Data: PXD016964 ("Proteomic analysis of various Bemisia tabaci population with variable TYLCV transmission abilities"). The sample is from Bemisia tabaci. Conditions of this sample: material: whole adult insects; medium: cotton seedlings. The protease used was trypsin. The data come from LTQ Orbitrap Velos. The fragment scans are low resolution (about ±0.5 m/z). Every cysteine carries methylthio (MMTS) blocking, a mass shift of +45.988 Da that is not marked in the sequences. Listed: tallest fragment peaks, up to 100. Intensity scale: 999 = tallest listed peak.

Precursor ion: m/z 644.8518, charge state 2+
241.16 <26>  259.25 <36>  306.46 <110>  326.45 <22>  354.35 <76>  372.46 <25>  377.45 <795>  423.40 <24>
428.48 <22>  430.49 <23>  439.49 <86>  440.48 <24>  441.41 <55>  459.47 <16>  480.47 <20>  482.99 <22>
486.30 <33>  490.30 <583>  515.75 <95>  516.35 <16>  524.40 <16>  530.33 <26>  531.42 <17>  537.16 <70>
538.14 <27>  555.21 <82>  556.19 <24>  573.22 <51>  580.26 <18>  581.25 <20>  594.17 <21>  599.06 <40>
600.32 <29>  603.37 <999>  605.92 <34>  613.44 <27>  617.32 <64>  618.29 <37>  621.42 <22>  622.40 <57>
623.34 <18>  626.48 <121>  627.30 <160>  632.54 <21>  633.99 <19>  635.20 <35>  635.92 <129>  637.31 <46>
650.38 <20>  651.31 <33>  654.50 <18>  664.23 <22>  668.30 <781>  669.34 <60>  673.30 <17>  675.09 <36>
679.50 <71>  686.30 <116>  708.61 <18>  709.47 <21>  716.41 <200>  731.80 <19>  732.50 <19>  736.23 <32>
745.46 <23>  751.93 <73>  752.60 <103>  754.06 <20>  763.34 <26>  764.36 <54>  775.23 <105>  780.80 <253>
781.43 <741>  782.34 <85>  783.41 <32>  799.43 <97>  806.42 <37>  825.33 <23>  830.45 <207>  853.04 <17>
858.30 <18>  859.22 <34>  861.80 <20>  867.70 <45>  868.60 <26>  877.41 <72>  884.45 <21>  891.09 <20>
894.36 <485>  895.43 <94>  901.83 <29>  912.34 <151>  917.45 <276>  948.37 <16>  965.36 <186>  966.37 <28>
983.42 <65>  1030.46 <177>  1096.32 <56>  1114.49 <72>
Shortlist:
  EELSNILIAMR - 0.99
Chemical formula: C55H97N15O18S; Theoretical neutral mass: 1287.6857 Da; Error: +2.6 ppm; Cleavages seen: 9 of 10; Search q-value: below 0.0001; Source protein: 60S ribosomal protein L36 (BEMITA_LOCUS7895, A0A9P0F5L7); Taxon: Bemisia tabaci
Fragment ions: y4 at 490.30 | y5 at 603.37 | y6 at 716.41 | y7 at 830.45 | y8 at 917.45 | y9 at 1030.46 | y9(2+) at 515.75 | b5 at 573.22 | b6 at 686.30 | b7 at 799.43 | b8 at 912.34 | b9 at 983.42 | b10 at 1114.49 | b5-18 at 555.21 | b6-18 at 668.30 | b7-18 at 781.43 | a8 at 884.45 | prec-18(2+) at 635.92